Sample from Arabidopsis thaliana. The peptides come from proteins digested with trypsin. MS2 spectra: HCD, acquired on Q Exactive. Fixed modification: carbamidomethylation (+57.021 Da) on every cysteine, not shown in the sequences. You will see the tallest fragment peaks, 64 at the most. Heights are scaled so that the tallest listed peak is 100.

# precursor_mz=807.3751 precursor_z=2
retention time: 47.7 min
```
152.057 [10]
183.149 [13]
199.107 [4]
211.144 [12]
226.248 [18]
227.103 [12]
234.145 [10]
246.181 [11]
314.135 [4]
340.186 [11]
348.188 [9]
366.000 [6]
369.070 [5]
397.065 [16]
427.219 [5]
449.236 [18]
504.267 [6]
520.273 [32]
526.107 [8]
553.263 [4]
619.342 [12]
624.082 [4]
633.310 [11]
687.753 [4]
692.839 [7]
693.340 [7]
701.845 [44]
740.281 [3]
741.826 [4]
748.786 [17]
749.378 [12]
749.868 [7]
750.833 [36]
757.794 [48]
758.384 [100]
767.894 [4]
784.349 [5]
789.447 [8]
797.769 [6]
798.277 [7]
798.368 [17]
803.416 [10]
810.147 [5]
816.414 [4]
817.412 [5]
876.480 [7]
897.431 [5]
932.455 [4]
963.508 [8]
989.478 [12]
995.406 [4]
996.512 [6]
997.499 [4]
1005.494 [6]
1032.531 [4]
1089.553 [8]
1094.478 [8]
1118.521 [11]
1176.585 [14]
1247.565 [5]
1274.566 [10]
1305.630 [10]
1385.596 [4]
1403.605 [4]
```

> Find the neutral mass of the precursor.
A neutral mass of 1612.736 Da follows from (m/z − 1.00728) × 2.

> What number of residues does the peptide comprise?
16 residues in total.

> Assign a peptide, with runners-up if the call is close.
LPESGS[Phospho]SSGLVATNSK
Confidence: strong, 95%

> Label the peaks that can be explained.
183.149 a2; 199.107 int PE-CO; 211.144 b2; 227.103 int PE; 234.145 y2; 314.135 int PES; 340.186 b3; 348.188 y3; 427.219 b4; 449.236 y4; 520.273 y5; 553.263 b6-H3PO4; 619.342 y6; 701.845 y15-H3PO4++; 741.826 y15-H2O++; 750.833 y15++; 758.384 precursor-H3PO4++; 784.349 b9-H3PO4; 789.447 y8; 798.368 precursor-H2O++; 876.480 y9; 897.431 b10-H3PO4; 963.508 y10; 995.406 b10; 1032.531 y11-H3PO4; 1089.553 y12-H3PO4; 1094.478 b11; 1176.585 y13-H3PO4; 1274.566 y13; 1305.630 y14-H3PO4; 1385.596 y14-H2O; 1403.605 y14

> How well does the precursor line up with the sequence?
The m/z should be 807.3745 in theory, so the error is +0.7 ppm.

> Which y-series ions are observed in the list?
y2, y3, y4, y5, y6, y8, y9, y10, y13, y14 and y15.

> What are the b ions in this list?
b2, b3, b4, b10 and b11.

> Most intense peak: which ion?
m/z 758.384 is labelled precursor-H3PO4++, which refers to the whole peptide after loss of phosphoric acid.